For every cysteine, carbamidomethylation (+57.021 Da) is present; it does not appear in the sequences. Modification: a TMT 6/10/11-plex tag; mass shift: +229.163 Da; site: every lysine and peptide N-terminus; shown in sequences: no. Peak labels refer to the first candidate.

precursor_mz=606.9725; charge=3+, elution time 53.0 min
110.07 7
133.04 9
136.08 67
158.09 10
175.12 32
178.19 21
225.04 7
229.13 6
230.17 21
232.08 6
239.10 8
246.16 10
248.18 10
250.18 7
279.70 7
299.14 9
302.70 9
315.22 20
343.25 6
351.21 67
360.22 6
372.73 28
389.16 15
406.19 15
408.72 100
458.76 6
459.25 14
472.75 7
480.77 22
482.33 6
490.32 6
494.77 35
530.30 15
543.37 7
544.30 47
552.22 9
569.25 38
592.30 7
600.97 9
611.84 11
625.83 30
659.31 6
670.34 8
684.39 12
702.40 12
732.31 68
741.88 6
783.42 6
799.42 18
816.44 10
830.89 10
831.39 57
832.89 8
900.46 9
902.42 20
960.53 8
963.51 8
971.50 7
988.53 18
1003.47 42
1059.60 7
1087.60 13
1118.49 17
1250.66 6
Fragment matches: y1 +R 175.12, y2 +A 246.16, y3 +C 406.19, y4 +Y 569.25, y5 +Y 732.31, y6 +V 831.39, y7 +A 902.42, y8 +T 1003.47, y9 +D 1118.49, b1 +L 343.25, b2++ +R 250.18, b4++ +SD 351.21, b5 +D 816.44, b5++ 408.72, b6++ +T 459.25, b7 +A 988.53, b7++ 494.77, b8 +V 1087.60, b8++ 544.30, b9 +Y 1250.66, b9++ 625.83, y1-NH3 158.09, y2-NH3 229.13, y3-NH3 389.16, y4-NH3 552.22, b2-NH3 482.33, b4-NH3 684.39, b5-NH3 799.42, b6-NH3 900.46, b7-NH3 971.50, a7 960.53, a8 1059.60, prec-H2O+++ 600.97, CA internal 232.08, imm C(cam) 133.04, imm Y 136.08, tag ion 230.17
Plausible peptides:
1) LRSDDTAVYYCAR | very high
PTMs: only the fixed ones | Calculated monoisotopic mass: 1817.8933 Da | Precursor error: +1.3 ppm | Bonds covered: 11 of 12 | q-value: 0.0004 | Neutral mass: 1817.896 Da

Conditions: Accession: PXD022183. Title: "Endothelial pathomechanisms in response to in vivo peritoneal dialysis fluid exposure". The sample derives from Homo sapiens. The digestion used trypsin. Instrument: Q Exactive (fragmentation by HCD).